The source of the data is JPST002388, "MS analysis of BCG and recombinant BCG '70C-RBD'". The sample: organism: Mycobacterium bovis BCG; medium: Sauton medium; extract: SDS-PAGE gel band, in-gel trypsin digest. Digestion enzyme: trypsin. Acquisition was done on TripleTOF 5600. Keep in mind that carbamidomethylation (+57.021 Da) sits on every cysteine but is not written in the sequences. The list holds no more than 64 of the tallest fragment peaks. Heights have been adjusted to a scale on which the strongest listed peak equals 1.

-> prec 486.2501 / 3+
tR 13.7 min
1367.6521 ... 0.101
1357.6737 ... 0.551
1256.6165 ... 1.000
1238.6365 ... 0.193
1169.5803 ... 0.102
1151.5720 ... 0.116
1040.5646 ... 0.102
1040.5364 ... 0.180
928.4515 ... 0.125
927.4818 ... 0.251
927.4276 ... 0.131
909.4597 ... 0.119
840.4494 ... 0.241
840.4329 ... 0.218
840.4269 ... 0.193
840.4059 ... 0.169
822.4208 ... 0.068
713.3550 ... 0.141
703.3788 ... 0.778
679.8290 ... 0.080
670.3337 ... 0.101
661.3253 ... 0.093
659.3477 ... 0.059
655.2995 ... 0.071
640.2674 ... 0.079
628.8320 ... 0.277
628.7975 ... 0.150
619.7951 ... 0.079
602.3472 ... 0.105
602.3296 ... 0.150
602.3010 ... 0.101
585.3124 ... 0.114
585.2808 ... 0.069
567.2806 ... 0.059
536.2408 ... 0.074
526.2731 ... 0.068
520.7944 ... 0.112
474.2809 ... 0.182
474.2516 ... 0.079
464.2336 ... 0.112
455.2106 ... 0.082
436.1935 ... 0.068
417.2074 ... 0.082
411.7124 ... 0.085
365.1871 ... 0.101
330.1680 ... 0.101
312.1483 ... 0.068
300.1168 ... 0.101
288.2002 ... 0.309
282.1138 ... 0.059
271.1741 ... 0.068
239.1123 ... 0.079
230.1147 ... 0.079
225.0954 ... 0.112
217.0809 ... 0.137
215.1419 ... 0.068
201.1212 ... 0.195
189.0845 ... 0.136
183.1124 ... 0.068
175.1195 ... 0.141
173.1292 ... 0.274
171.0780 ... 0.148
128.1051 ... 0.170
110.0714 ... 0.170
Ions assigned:
y1 175.1195
y2 288.2002
y5 602.3296
y6 703.3788
y7 840.4329
y8 927.4818
y8++ 464.2336
y9 1040.5364
y10 1169.5803
y11 1256.6165
y12 1357.6737
b2 201.1212
b11++ 585.2808
y2-NH3 271.1741
y7-H2O 822.4208
y7-H2O++ 411.7124
y8-H2O 909.4597
y10-H2O 1151.5720
y11-H2O 1238.6365
y12-H2O++ 670.3337
b2-H2O 183.1124
a2 173.1292
SE internal 217.0809
TQ internal 230.1147
HT internal 239.1123
SEL internal 330.1680
imm H 110.0714
Top hit: VTSELSHTQGELR
Estimated probability: 99%
Modified residues: none
Elemental formula: C60H101N19O23
Theoretical neutral mass: 1455.7318 Da
Precursor error: -2.3 ppm
Share of listed intensity explained: 58%
Cleavages seen: 10 of 12